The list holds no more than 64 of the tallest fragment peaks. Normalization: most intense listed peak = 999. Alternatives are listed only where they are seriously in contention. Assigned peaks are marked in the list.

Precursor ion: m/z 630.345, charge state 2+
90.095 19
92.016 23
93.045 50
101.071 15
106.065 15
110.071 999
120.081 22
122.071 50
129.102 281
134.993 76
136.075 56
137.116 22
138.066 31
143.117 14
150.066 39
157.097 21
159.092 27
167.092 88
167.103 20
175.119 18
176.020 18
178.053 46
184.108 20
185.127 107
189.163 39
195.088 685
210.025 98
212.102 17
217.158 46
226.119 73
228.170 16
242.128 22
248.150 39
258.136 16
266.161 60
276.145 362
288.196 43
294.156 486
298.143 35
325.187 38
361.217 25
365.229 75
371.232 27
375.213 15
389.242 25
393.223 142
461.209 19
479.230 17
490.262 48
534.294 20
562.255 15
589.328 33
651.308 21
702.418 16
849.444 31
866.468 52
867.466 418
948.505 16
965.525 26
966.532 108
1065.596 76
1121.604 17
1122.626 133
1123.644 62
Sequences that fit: not identified
Observed mass: 1258.675 Da

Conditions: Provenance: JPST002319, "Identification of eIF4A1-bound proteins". The sample was sourced from Homo sapiens. The study identifies proteins bound to the translation initiation factor eIF4A1 in HEK293 cells. Lysates from unlabelled naive cells and heavy-labelled cells expressing SBP-tagged eIF4A1 were subjected to streptavidin pulldown and pooled for a single SILAC LC-MS/MS analysis. Sample conditions: strain: HEK293; material: cells; extract: streptavidin pulldown; silac mix: light naive cells vs heavy SBP-tagged eIF4A1-expressing cells. Protein cleavage by trypsin. Instrument for these spectra: Q Exactive.